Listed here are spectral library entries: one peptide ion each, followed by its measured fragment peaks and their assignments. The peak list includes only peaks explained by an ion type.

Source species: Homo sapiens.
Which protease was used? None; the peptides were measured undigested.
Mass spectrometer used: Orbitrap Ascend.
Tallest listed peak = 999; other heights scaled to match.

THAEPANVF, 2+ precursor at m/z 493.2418
```
  (110.0714,110) immonium H
  (120.0808,327) immonium F
  (166.0864,248) y1
  (239.1140,593) b2
  (265.1557,62) y2
  (283.1418,58) internal PAN
  (304.1459,60) b6++
  (310.1523,85) b3
  (361.1672,115) b7++
  (439.1943,391) b4
  (607.2841,207) b6
  (703.3203,61) b7-H2O
  (721.3271,999) b7
  (792.4058,73) a8
  (820.3936,301) b8
```
Assignment confidence: 99%